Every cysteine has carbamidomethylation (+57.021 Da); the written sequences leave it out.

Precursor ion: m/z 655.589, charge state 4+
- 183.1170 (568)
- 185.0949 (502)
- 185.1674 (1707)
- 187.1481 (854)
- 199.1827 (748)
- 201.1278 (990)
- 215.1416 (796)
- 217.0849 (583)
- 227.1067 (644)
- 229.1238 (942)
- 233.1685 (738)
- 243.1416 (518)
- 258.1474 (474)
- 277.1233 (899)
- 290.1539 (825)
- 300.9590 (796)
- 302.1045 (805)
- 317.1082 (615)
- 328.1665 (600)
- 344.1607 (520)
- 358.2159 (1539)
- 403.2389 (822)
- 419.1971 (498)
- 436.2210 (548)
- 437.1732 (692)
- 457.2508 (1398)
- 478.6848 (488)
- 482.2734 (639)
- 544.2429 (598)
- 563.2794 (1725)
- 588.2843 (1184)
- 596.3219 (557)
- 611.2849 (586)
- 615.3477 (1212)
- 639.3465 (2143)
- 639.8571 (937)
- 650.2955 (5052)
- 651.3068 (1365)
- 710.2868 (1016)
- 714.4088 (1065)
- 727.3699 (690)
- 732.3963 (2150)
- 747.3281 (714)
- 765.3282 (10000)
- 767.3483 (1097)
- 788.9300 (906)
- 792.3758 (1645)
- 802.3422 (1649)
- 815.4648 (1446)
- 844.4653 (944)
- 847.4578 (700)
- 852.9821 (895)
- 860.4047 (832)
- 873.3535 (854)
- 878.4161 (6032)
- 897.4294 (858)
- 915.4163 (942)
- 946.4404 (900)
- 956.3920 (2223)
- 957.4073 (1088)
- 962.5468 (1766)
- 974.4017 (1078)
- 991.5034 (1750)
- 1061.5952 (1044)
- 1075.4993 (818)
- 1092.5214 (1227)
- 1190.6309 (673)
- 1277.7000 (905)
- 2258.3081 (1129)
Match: GGSDPETTGIQIWSEVFTVEKPGGK [very likely]
PTMs: none
Calculated mass: 2618.2864 Da
From protein: Atlastin-3 (ATL3, Q6DD88)
Protein positions: 110-134
Observed mass: 2618.327 Da
Identified fragments: b4 at 317.1082, y6 at 615.3477, y12²⁺ at 639.3465, y7 at 714.4088, y14²⁺ at 788.9300, y8 at 815.4648, b10 at 915.4163, y9 at 962.5468, y10 at 1061.5952, y11 at 1190.6309

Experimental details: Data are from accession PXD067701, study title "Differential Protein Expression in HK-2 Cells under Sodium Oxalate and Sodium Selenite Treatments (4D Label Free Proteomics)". Sample origin: Homo sapiens. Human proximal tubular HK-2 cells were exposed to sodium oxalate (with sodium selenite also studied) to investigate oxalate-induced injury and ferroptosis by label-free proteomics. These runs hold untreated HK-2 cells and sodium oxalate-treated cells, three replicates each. Sample details: strain: HK-2; material: cells. The proteins were cleaved with trypsin. Fragment spectra were generated by HCD and measured on Q Exactive.